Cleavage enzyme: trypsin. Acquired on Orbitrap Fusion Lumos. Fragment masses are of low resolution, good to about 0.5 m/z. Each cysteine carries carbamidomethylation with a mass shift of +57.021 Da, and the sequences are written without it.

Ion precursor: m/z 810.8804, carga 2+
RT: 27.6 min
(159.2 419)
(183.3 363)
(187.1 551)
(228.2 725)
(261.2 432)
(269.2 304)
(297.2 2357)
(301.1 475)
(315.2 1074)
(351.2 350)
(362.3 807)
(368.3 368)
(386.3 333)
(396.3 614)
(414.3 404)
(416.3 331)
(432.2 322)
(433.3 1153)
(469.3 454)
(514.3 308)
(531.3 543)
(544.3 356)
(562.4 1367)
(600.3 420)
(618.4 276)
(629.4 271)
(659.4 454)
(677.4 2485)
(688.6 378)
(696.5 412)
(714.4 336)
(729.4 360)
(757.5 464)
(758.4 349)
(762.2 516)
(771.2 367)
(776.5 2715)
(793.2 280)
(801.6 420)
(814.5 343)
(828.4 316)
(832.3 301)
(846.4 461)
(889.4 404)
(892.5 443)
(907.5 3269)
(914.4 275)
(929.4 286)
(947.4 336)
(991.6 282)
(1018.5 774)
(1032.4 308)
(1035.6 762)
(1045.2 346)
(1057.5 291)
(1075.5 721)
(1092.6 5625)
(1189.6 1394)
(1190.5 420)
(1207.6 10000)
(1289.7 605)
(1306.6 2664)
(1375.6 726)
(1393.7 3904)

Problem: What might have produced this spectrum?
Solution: GAVSVDGQMVDEATNK (99%)

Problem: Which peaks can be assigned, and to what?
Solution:
- b3, 228.2
- y2, 261.2
- b4-H2O, 297.2
- b4, 315.2
- y3, 362.3
- a5, 386.3
- b5-H2O, 396.3
- b5, 414.3
- y4-NH3, 416.3
- y4, 433.3
- y5-H2O, 544.3
- y5, 562.4
- y6-H2O, 659.4
- y6, 677.4
- b8-H2O, 696.5
- b8, 714.4
- y7, 776.5
- b9-NH3, 828.4
- y8-H2O, 889.4
- y8, 907.5
- y9-NH3, 1018.5
- y9, 1035.6
- y10-NH3, 1075.5
- y10, 1092.6
- y11-H2O, 1189.6
- y11, 1207.6
- y12, 1306.6
- y13-H2O, 1375.6
- y13, 1393.7

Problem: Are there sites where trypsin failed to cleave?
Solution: Missed sites: 0.

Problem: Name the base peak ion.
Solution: Identity of m/z 1207.6: y11 - the last 11 residues (DGQMVDEATNK), charge 1+.